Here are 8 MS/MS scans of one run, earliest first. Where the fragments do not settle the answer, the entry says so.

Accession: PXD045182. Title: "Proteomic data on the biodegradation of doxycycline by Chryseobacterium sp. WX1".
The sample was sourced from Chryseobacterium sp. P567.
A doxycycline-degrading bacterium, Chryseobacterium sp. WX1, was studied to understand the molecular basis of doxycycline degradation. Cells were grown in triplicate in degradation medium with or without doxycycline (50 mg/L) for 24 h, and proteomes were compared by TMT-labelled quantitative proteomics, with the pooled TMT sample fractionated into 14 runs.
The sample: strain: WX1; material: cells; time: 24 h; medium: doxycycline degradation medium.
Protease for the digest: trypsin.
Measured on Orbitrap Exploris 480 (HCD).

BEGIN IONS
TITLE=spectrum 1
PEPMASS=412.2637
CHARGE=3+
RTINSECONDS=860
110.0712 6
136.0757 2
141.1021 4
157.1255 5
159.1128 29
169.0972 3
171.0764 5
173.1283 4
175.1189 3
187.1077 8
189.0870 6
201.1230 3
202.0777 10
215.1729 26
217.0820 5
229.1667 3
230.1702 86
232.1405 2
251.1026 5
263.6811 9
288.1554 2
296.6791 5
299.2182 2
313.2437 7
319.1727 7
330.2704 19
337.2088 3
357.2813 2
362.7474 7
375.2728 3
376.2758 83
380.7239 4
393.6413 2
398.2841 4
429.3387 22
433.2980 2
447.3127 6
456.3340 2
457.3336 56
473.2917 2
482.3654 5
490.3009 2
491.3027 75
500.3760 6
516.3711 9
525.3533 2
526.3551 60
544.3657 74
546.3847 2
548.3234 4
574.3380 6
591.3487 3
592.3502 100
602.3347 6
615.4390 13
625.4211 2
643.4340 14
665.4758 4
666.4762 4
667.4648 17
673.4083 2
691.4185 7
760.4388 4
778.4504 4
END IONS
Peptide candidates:
#1 K[TMT6plex]VSVTDK[TMT6plex] [0.80]
#2 something unlisted [0.20]
Precursor neutral mass: 1233.769 Da
Assigned peaks:
y1: 376.2758
y2: 491.3027
y3: 592.3502
y3²⁺: 296.6791
y4: 691.4185
y5: 778.4504
b2: 457.3336
b3: 544.3657
b4: 643.4340
y2-H2O: 473.2917
y3-H2O: 574.3380
y4-H2O: 673.4083
y4-H2O²⁺: 337.2088
y5-H2O: 760.4388
y5-H2O²⁺: 380.7239
b3-H2O: 526.3551
b3-H2O²⁺: 263.6811
b4-H2O: 625.4211
a1: 330.2704
a2: 429.3387
a3: 516.3711
a4: 615.4390
int VS-CO: 159.1128
int VS-H2O: 169.0972
int VT-CO: 173.1283
int VS: 187.1077
int TD-CO: 189.0870
int VT: 201.1230
int TD: 217.0820
int SVT: 288.1554
whole tag: 230.1702

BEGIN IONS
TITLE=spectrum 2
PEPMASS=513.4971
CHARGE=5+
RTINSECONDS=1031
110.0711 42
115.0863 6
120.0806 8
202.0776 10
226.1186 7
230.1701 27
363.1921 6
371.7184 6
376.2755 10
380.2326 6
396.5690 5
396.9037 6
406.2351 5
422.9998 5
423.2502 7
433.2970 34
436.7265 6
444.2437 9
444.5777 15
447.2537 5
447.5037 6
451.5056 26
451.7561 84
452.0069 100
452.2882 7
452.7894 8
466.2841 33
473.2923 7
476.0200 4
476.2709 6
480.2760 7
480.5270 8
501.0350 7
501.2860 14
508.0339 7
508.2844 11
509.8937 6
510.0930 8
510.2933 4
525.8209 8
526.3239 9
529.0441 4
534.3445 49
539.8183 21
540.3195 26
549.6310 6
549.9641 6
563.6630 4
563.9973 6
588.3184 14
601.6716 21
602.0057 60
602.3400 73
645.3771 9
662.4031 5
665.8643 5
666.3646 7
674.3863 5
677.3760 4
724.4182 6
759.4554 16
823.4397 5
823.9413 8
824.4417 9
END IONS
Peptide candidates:
#1 [TMT6plex]-K[TMT6plex]QSEFHDK[TMT6plex]DPQTGK[TMT6plex] selected as M+2 [0.99]
Modifications: a TMT 6/10/11-plex tag on the N-terminus, a TMT 6/10/11-plex tag on K1, a TMT 6/10/11-plex tag on K8 and a TMT 6/10/11-plex tag on K14
Theoretical neutral mass: 2560.4421 Da
Backbone bonds with an ion: 8 of 13
From protein: Gliding motility protein GldM (EU348_15010, A0A411DQ30)
Precursor neutral mass: 2562.449 Da (M+2 peak)
Stretches of unproven order: K1-E4, H6-D7, K8-D9
Assigned peaks:
y1: 376.2755
y2: 433.2970
y3: 534.3445
y4: 662.4031
y5: 759.4554
y5²⁺: 380.2326
b4²⁺: 466.2841
b5²⁺: 539.8183
b7²⁺: 665.8643
b7³⁺: 444.2437
b9³⁺: 601.6716
y4-NH3: 645.3771
y5-NH3²⁺: 371.7184
int DK[TMT6plex]D: 588.3184
immonium H: 110.0711
immonium F: 120.0806
whole tag: 230.1701
b7³⁺ isotope: 444.5777
b5²⁺ isotope: 540.3195
b9³⁺ isotope: 602.0057
b9³⁺ 2nd isotope: 602.3400
b7²⁺ isotope: 666.3646

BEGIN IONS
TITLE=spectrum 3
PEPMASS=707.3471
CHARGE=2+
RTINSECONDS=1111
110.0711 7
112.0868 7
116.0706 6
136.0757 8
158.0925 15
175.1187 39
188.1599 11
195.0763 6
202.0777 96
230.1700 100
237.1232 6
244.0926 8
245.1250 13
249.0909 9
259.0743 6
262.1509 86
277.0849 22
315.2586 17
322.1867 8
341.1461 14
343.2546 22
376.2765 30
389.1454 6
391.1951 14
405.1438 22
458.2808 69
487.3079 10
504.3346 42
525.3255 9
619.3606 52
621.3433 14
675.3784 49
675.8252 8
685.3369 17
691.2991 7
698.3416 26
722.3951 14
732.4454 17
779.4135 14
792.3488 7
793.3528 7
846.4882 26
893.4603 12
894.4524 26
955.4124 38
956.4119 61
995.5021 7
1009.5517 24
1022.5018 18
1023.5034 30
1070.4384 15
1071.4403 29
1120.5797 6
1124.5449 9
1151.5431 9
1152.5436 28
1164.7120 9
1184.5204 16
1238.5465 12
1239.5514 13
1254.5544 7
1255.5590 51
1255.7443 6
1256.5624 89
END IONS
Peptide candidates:
#1 [TMT6plex]-LDYTGNEESR selected as M+1 [0.99]
Modifications: a TMT 6/10/11-plex tag on the N-terminus
Theoretical neutral mass: 1411.6782 Da
Backbone bonds with an ion: 9 of 9
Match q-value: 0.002
Precursor neutral mass: 1412.680 Da (M+1 peak)
Stretches of unproven order: none
Assigned peaks:
y1: 175.1187
y2: 262.1509
y3: 391.1951
y6: 691.2991
y7: 792.3488
y8: 955.4124
y9: 1070.4384
b1: 343.2546
b2: 458.2808
b3: 621.3433
b4: 722.3951
b5: 779.4135
b6: 893.4603
b7: 1022.5018
b8: 1151.5431
y1-NH3: 158.0925
y2-NH3: 245.1250
a1: 315.2586
prec-NH3²⁺: 698.3416
immonium R-NH3: 112.0868
immonium Y: 136.0757
whole tag: 230.1700
y7 isotope: 793.3528
y8 isotope: 956.4119
b7 isotope: 1023.5034
y9 isotope: 1071.4403
b8 isotope: 1152.5436

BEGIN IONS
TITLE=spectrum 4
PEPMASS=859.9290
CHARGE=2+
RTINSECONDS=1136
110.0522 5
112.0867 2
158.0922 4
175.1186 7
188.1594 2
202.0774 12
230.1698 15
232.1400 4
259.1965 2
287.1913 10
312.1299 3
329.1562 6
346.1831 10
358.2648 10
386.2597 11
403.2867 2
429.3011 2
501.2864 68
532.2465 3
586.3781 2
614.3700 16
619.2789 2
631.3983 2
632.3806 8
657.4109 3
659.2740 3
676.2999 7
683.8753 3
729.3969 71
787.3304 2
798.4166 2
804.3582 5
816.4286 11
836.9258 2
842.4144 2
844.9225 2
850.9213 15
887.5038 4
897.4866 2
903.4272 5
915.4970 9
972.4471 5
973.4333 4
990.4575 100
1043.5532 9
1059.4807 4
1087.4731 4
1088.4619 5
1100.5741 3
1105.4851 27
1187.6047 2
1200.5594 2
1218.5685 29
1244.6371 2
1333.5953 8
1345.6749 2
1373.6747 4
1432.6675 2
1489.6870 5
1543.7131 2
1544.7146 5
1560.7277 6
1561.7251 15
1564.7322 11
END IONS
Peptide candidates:
#1 [TMT6plex]-GVDIN[Deamidated]SVQGSGENGR [0.99]
Modifications: a TMT 6/10/11-plex tag on the N-terminus and deamidation on N5
Theoretical neutral mass: 1717.8434 Da
Backbone bonds with an ion: 14 of 14
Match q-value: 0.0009
From protein: Dihydrolipoamide acetyltransferase component of pyruvate dehydrogenase complex (EU348_21620, A0A411DTF4)
Precursor neutral mass: 1717.843 Da
Stretches of unproven order: none
Assigned peaks:
y1: 175.1186
y2: 232.1400
y3: 346.1831
y5: 532.2465
y6: 619.2789
y7: 676.2999
y8: 804.3582
y9: 903.4272
y10: 990.4575
y11: 1105.4851
y12: 1218.5685
y13: 1333.5953
y14: 1432.6675
b1: 287.1913
b2: 386.2597
b3: 501.2864
b4: 614.3700
b5: 729.3969
b6: 816.4286
b7: 915.4970
b8: 1043.5532
b9: 1100.5741
b10: 1187.6047
b11: 1244.6371
b12: 1373.6747
y1-NH3: 158.0922
y3-NH3: 329.1562
y7-NH3: 659.2740
y8-NH3: 787.3304
y10-H2O: 972.4471
y10-NH3: 973.4333
y11-H2O: 1087.4731
y11-NH3: 1088.4619
y12-H2O: 1200.5594
b6-H2O: 798.4166
b7-H2O: 897.4866
a1: 259.1965
a2: 358.2648
a4: 586.3781
a7: 887.5038
a12: 1345.6749
prec-H2O²⁺: 850.9213
immonium R-NH3: 112.0867
whole tag: 230.1698

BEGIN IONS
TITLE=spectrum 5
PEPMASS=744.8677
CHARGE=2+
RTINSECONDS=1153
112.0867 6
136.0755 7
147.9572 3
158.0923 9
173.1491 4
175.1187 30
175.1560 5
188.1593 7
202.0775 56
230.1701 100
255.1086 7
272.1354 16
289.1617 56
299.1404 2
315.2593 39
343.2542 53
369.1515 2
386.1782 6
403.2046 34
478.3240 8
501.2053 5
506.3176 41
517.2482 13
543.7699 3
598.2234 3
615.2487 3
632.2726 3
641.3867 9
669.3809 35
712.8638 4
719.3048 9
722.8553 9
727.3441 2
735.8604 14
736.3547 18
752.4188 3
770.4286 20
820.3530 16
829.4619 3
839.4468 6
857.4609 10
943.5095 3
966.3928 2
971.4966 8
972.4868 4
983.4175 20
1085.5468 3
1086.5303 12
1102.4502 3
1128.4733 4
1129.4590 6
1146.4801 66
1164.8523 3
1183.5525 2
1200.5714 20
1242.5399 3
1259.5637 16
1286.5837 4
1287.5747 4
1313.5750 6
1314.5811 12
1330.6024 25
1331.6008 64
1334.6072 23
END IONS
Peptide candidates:
#1 [TMT6plex]-IYYTSNN[Deamidated]NNR [0.55]
#2 [TMT6plex]-IYYTSN[Deamidated]NNNR [0.40]
From protein: DUF4290 domain-containing protein (EU348_05755, A0A411DK45)
Precursor neutral mass: 1487.721 Da
Assigned peaks under the best match:
y1: 175.1187
y2: 289.1617
y3: 403.2046
y5: 632.2726
y6: 719.3048
y7: 820.3530
y8: 983.4175
y9: 1146.4801
b1: 343.2542
b2: 506.3176
b3: 669.3809
b4: 770.4286
b5: 857.4609
b6: 971.4966
b7: 1086.5303
b8: 1200.5714
y1-NH3: 158.0923
y2-NH3: 272.1354
y3-NH3: 386.1782
y4-NH3: 501.2053
y5-NH3: 615.2487
y8-NH3: 966.3928
y9-H2O: 1128.4733
y9-NH3: 1129.4590
b4-H2O: 752.4188
b5-H2O: 839.4468
b8-NH3: 1183.5525
a1: 315.2593
a2: 478.3240
a3: 641.3867
a5: 829.4619
a6: 943.5095
prec-H2O²⁺: 735.8604
prec-NH3²⁺: 736.3547
immonium R-NH3: 112.0867
immonium Y: 136.0755
whole tag: 230.1701

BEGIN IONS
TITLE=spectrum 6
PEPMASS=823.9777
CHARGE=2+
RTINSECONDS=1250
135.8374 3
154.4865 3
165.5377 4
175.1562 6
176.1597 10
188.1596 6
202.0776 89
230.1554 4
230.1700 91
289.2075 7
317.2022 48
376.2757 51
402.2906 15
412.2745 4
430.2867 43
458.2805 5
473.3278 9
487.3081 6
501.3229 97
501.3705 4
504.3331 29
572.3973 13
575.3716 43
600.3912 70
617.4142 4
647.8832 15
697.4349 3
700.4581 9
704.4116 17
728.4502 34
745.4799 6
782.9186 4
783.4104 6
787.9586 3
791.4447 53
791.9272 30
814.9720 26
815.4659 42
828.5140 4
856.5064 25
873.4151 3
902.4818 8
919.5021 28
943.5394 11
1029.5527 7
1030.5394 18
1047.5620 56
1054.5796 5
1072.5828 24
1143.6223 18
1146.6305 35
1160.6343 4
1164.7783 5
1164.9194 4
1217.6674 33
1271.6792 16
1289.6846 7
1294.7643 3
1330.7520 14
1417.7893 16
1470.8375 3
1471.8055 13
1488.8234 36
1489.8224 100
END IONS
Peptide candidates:
#1 [TMT6plex]-SLAVQQSEAQK[TMT6plex] [0.99]
Modifications: a TMT 6/10/11-plex tag on the N-terminus and a TMT 6/10/11-plex tag on K11
Theoretical neutral mass: 1645.9405 Da
Backbone bonds with an ion: 10 of 10
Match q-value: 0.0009
Precursor neutral mass: 1645.941 Da
Stretches of unproven order: none
Assigned peaks:
y1: 376.2757
y2: 504.3331
y3: 575.3716
y4: 704.4116
y5: 791.4447
y6: 919.5021
y7: 1047.5620
y8: 1146.6305
y9: 1217.6674
y10: 1330.7520
b1: 317.2022
b2: 430.2867
b3: 501.3229
b4: 600.3912
b5: 728.4502
b6: 856.5064
b7: 943.5394
b8: 1072.5828
b9: 1143.6223
b10: 1271.6792
y2-NH3: 487.3081
y6-NH3: 902.4818
y7-H2O: 1029.5527
y7-NH3: 1030.5394
b2-H2O: 412.2745
b8-H2O: 1054.5796
a1: 289.2075
a2: 402.2906
a3: 473.3278
a4: 572.3973
a5: 700.4581
a6: 828.5140
prec-H2O²⁺: 814.9720
prec-NH3²⁺: 815.4659
whole tag: 230.1700

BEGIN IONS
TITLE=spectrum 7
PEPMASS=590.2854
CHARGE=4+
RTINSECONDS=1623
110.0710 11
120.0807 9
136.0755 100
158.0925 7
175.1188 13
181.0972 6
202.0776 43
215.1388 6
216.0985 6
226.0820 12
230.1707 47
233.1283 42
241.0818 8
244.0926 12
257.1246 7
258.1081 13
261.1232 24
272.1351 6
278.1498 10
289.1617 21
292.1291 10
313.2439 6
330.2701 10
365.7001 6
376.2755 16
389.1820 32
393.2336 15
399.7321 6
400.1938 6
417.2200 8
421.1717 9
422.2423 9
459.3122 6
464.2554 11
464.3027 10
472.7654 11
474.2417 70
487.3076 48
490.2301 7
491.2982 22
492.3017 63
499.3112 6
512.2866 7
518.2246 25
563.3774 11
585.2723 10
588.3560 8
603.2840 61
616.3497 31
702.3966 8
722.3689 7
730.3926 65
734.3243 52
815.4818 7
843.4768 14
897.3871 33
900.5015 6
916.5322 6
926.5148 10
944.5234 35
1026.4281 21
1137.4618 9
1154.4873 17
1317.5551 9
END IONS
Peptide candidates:
#1 K[TMT6plex]EENLTPYQEYMEGQGGR [0.95]
Modifications: a TMT 6/10/11-plex tag on K1
Theoretical neutral mass: 2357.1161 Da
Backbone bonds with an ion: 15 of 17
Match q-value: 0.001
From protein: Gliding motility lipoprotein GldK (gldK, A0AAD0YZ93)
Precursor neutral mass: 2357.112 Da
Stretches of unproven order: K1-E2
Assigned peaks:
y1: 175.1188
y3: 289.1617
y4: 417.2200
y5: 474.2417
y6: 603.2840
y7: 734.3243
y8: 897.3871
y9: 1026.4281
y10: 1154.4873
y11: 1317.5551
b2: 487.3076
b3: 616.3497
b4: 730.3926
b4²⁺: 365.7001
b5: 843.4768
b5²⁺: 422.2423
b6: 944.5234
b6²⁺: 472.7654
y1-NH3: 158.0925
y3-NH3: 272.1351
y4-NH3: 400.1938
y6-H2O: 585.2723
y10-NH3: 1137.4618
b6-H2O: 926.5148
b6-NH3²⁺: 464.2554
b7-H2O²⁺: 512.2866
b10-H2O²⁺: 722.3689
a1: 330.2701
a2: 459.3122
a3: 588.3560
a4: 702.3966
a5: 815.4818
a6: 916.5322
int LT: 215.1388
int EN-CO: 216.0985
int EN-H2O: 226.0820
int PY-CO: 233.1283
int EN: 244.0926
int QE: 258.1081
int PY: 261.1232
int YQ: 292.1291
int PYQ: 389.1820
int YQE: 421.1717
int TPYQ: 490.2301
int PYQE: 518.2246
immonium Y: 136.0755
whole tag: 230.1707

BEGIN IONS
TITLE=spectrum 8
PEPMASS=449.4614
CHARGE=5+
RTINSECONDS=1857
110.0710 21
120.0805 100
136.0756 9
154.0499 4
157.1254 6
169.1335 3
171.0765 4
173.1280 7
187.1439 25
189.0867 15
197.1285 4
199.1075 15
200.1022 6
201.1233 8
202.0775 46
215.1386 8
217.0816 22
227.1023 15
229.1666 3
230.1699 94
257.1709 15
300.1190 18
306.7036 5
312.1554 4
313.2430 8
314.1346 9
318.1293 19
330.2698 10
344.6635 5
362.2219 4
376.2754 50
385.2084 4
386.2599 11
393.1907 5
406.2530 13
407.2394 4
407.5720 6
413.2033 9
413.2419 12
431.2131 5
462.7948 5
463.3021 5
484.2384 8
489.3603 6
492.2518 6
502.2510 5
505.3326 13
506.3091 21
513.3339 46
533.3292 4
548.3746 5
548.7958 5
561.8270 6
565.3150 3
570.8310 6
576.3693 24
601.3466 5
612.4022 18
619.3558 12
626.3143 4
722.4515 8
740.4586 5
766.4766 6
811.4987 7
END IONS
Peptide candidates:
#1 SETIAFK[TMT6plex]PESLAQVHK[TMT6plex] [0.99]
Modifications: a TMT 6/10/11-plex tag on K7 and a TMT 6/10/11-plex tag on K16
Theoretical neutral mass: 2242.2727 Da
Backbone bonds with an ion: 13 of 15
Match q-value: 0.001
Precursor neutral mass: 2242.271 Da
Stretches of unproven order: S1-E2, F6-K7
Assigned peaks:
y1: 376.2754
y2: 513.3339
y2²⁺: 257.1709
y3: 612.4022
y3²⁺: 306.7036
y4: 740.4586
y5: 811.4987
y5²⁺: 406.2530
y6²⁺: 462.7948
y7²⁺: 506.3091
y8²⁺: 570.8310
y9²⁺: 619.3558
y9³⁺: 413.2419
b2: 217.0816
b3: 318.1293
b4: 431.2131
b5: 502.2510
y4-H2O: 722.4515
y4-NH3²⁺: 362.2219
y8-H2O²⁺: 561.8270
b3-H2O: 300.1190
b4-H2O: 413.2033
b5-H2O: 484.2384
a2: 189.0867
int SL-CO: 173.1280
int TI-CO: 187.1439
int TI-H2O: 197.1285
int PE-CO: 199.1075
int AQ: 200.1022
int SL: 201.1233
int TI: 215.1386
int PE: 227.1023
int PES: 314.1346
int FK[TMT6plex]: 505.3326
int AFK[TMT6plex]: 576.3693
int PESLAQ: 626.3143
immonium H: 110.0710
immonium F: 120.0805
whole tag: 230.1699